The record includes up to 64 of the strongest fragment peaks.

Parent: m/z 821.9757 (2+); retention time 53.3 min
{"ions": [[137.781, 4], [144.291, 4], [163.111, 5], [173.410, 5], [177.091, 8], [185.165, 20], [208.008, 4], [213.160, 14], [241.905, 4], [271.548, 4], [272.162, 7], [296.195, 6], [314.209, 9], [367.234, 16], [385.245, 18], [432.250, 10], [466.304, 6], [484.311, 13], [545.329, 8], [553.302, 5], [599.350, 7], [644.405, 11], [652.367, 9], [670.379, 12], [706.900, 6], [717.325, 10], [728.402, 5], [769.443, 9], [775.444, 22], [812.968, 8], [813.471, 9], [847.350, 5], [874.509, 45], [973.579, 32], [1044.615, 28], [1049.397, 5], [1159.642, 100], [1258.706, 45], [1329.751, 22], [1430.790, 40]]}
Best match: VLTAVDAVVMVLDVAK
Reliability: firm, 99%
Other contenders: none found
Theoretical neutral mass: 1641.9375 Da
Mass error: -0.4 ppm
Backbone bonds with an ion: 11 of 15
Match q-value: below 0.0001
Protein match: Peptide chain release factor 3 (prfC, A0A0D8FVX0)
Organism: Ferrimicrobium acidiphilum
Peak assignments:
  432.25 y4
  545.33 y5
  644.41 y6
  775.44 y7
  874.51 y8
  973.58 y9
  1044.62 y10
  1159.64 y11
  1258.71 y12
  1329.75 y13
  1430.79 y14
  213.16 b2
  314.21 b3
  385.25 b4
  484.31 b5
  599.35 b6
  670.38 b7
  769.44 b8
  706.90 y14-18(2+)
  296.20 b3-18
  367.23 b4-18
  466.30 b5-18
  652.37 b7-18
  185.17 a2
  812.97 precursor-18(2+)
  813.47 precursor-17(2+)
  272.16 TAV internal

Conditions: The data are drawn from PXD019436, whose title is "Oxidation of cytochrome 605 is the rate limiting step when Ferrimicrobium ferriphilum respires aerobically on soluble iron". The sample was obtained from Ferrimicrobium acidiphilum DSM 19497. Experimental condition: strain: DSM 19497; material: cells. Digestion enzyme: trypsin. Spectra from Orbitrap Fusion, fragmentation method HCD.